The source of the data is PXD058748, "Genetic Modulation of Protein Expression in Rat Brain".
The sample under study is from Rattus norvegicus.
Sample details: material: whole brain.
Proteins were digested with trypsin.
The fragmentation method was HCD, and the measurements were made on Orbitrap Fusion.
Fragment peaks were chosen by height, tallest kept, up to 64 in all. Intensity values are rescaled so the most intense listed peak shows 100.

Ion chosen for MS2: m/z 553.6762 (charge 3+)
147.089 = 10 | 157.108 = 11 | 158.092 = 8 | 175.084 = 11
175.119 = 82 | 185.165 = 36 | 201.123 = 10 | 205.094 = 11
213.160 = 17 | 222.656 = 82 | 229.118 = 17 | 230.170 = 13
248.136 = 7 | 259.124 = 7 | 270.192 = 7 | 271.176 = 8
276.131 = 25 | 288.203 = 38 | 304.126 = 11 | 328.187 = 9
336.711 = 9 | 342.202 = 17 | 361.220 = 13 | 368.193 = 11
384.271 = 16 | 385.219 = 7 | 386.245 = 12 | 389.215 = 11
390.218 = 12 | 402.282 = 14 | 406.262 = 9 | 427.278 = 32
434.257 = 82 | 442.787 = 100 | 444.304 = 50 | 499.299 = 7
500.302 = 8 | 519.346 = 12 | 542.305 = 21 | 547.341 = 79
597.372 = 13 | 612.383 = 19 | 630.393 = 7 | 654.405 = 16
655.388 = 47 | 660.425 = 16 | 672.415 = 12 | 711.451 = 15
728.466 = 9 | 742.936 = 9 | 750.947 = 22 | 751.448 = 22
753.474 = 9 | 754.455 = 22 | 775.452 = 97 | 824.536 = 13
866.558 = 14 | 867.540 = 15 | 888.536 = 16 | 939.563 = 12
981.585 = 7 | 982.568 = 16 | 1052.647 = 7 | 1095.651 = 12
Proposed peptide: [TMTpro]-EIIDLVLDRIR
P(correct): 0.99
Mods: a TMTpro tag on the N-terminus; Elemental formula: C68[13C]7H132N18[15N]2O21; Calculated monoisotopic mass: 1658.0051 Da; Precursor error: +1.0 ppm; Explained intensity: 76%; Neutral mass: 1658.007 Da; Residues the ladder does not order: L7-D8
What each peak is:
147.089 = 10 <?> | 157.108 = 11 <y1-H2O> | 158.092 = 8 <y1-NH3> | 175.084 = 11 <?>
175.119 = 82 <y1> | 185.165 = 36 <int(LV-CO)> | 201.123 = 10 <int(ID-CO)> | 205.094 = 11 <?>
213.160 = 17 <int(LV)> | 222.656 = 82 <y3^2> | 229.118 = 17 <int(ID)> | 230.170 = 13 <?>
248.136 = 7 <?> | 259.124 = 7 <?> | 270.192 = 7 <y2-H2O> | 271.176 = 8 <y2-NH3>
276.131 = 25 <?> | 288.203 = 38 <y2> | 304.126 = 11 <?> | 328.187 = 9 <int(DLV)>
336.711 = 9 <y5^2> | 342.202 = 17 <int(IID)> | 361.220 = 13 <?> | 368.193 = 11 <?>
384.271 = 16 <?> | 385.219 = 7 <int(LDR)> | 386.245 = 12 <y6^2> | 389.215 = 11 <?>
390.218 = 12 <?> | 402.282 = 14 <?> | 406.262 = 9 <a1> | 427.278 = 32 <y3-NH3>
434.257 = 82 <b1> | 442.787 = 100 <y7^2> | 444.304 = 50 <y3> | 499.299 = 7 <?>
500.302 = 8 <y8^2> | 519.346 = 12 <a2> | 542.305 = 21 <y4-NH3> | 547.341 = 79 <b2>
597.372 = 13 <?> | 612.383 = 19 <?> | 630.393 = 7 <?> | 654.405 = 16 <y5-H2O>
655.388 = 47 <y5-NH3> | 660.425 = 16 <b3> | 672.415 = 12 <y5> | 711.451 = 15 <?>
728.466 = 9 <?> | 742.936 = 9 <?> | 750.947 = 22 <?> | 751.448 = 22 <?>
753.474 = 9 <y6-H2O> | 754.455 = 22 <y6-NH3> | 775.452 = 97 <b4> | 824.536 = 13 <?>
866.558 = 14 <y7-H2O> | 867.540 = 15 <y7-NH3> | 888.536 = 16 <b5> | 939.563 = 12 <?>
981.585 = 7 <y8-H2O> | 982.568 = 16 <y8-NH3> | 1052.647 = 7 <?> | 1095.651 = 12 <y9-NH3>